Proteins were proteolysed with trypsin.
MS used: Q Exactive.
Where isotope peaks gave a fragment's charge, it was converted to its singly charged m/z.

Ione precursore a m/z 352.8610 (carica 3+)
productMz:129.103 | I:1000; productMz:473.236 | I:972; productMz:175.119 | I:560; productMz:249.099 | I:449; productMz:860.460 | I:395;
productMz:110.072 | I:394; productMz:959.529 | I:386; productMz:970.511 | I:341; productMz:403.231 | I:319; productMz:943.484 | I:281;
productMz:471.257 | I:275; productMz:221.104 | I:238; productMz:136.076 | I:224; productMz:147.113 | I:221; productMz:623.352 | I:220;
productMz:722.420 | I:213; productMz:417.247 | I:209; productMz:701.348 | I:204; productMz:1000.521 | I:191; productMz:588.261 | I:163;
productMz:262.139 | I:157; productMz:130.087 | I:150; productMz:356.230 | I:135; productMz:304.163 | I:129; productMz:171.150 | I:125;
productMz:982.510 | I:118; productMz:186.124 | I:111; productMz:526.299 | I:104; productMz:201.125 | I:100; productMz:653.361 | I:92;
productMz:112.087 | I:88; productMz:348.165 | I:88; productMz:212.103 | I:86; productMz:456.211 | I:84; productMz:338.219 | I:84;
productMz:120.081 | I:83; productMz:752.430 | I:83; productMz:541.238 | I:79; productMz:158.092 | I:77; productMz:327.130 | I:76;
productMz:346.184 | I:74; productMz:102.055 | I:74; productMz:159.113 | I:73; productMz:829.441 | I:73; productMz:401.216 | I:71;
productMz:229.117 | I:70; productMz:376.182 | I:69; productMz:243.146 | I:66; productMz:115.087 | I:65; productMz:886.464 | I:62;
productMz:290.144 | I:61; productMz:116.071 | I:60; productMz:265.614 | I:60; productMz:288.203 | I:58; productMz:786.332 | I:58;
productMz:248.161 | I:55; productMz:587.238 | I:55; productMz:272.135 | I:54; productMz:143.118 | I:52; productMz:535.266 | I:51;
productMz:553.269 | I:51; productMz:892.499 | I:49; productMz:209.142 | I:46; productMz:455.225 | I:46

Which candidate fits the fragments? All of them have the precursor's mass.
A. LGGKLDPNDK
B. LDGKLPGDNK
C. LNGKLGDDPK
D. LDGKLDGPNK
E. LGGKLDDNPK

A, LGGKLDPNDK. Matched b and y fragment ions: 10 for A, 4 for B, 3 for C, 3 for D and 8 for E.

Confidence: 0.99
Annotation: y1-H2O 129.103 | y1-NH3 130.087 | a2 143.118 | y1 147.113 | int GGK 243.146 | y2 262.139 | int DPN 327.130 | b4-H2O 338.219 | b4 356.230 | y3 376.182 | y4-H2O 455.225 | y4-NH3 456.211 | y4 473.236 | y5 588.261 | y6 701.348 | y7 829.441 | y8 886.464 | y9 943.484